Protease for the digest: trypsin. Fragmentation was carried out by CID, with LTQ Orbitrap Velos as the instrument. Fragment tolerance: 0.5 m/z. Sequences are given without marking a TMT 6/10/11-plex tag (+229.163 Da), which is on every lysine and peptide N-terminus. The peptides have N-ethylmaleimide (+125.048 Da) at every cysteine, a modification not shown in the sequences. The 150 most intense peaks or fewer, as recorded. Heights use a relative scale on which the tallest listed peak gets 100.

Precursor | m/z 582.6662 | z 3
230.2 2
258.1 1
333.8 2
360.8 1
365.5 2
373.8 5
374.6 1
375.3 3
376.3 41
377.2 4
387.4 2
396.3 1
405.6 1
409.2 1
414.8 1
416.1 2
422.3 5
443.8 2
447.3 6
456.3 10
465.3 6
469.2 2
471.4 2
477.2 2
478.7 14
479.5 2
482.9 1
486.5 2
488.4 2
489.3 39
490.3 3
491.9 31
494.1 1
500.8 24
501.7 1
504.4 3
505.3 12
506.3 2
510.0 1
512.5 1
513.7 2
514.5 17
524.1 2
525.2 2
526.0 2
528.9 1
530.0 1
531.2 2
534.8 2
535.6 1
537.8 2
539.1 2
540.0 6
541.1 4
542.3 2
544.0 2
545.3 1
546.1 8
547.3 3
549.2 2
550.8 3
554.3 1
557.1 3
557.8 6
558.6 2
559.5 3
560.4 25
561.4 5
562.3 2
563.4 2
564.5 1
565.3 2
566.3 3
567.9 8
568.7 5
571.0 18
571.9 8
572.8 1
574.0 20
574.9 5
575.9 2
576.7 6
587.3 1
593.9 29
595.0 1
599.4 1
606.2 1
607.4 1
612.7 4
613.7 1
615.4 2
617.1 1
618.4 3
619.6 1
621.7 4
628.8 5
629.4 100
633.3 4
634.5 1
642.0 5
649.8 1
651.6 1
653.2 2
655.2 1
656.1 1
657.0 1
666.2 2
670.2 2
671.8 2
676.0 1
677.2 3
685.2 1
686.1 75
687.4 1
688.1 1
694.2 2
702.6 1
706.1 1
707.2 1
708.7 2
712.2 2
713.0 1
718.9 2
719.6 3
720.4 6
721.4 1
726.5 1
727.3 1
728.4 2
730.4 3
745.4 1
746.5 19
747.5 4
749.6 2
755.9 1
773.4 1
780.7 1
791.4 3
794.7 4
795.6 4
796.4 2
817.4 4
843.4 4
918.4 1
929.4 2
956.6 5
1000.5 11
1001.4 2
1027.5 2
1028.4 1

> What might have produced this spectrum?
HTMQTTAWALK (confident)

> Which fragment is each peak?
b9++ at 629.4, b10++ at 686.1, y1 at 376.3, y2 at 489.3, b7-H2O++ at 491.9, b8++ at 593.9, y3 at 560.4, b7++ at 500.8, y4 at 746.5, b7 at 1000.5, b6-H2O++ at 456.3, b6++ at 465.3, y3 13C at 561.4, y1 13C at 377.2, y4 13C at 747.5, y5 at 817.4, y2 13C at 490.3, b7 13C at 1001.4

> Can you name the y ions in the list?
y1, y2, y3, y4 and y5.

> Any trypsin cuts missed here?
No missed cleavages.

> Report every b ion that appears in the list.
b6, b7, b8, b9 and b10.